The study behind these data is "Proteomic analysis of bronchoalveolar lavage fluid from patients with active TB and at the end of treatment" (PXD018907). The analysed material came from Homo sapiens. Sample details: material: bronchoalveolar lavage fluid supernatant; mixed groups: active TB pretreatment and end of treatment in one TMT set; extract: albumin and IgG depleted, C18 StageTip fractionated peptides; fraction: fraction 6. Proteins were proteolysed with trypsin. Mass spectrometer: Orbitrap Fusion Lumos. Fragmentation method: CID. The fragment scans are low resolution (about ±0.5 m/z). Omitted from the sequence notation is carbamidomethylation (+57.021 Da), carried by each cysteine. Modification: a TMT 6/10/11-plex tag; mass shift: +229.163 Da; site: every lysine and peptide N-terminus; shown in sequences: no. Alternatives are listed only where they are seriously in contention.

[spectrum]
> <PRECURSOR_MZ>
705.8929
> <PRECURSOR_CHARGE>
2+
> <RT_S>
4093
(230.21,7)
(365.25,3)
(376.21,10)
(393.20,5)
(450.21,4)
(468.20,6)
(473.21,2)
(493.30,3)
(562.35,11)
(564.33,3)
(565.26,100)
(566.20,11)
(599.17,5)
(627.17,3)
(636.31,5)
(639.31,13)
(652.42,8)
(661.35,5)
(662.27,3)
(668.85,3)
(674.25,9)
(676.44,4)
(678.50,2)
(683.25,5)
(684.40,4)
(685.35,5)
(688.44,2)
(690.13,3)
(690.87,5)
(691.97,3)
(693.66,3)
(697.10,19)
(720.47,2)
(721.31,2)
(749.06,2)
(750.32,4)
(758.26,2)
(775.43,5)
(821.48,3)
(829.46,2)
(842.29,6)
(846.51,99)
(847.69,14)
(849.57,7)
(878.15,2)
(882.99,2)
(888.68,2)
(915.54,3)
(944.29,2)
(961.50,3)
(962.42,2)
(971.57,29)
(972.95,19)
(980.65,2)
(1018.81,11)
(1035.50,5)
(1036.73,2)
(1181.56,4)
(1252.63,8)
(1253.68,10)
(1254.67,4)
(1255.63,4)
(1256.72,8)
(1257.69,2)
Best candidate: YGN[Deamidated]ANVWK (0.99)
Mods: deamidation on N3
Elemental formula: C60[13C]8H101N13[15N]2O17
Calculated mass: 1409.7709 Da
Error: +0.2 ppm
Bond coverage: 7 of 7
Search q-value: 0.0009
Neutral mass: 1409.771 Da
Order not shown by the fragments: none
Annotation:
365.25 a1
376.21 y1
393.20 b1
450.21 b2
562.35 y2
565.26 b3
566.20 b3 M+1
636.31 b4
661.35 y3
662.27 y3 M+1
697.10 precursor-H2O(2+)
750.32 b5
775.43 y4
821.48 a6
829.46 y5-NH3
846.51 y5
847.69 y5 M+1
961.50 y6
962.42 y6 M+1
1035.50 b7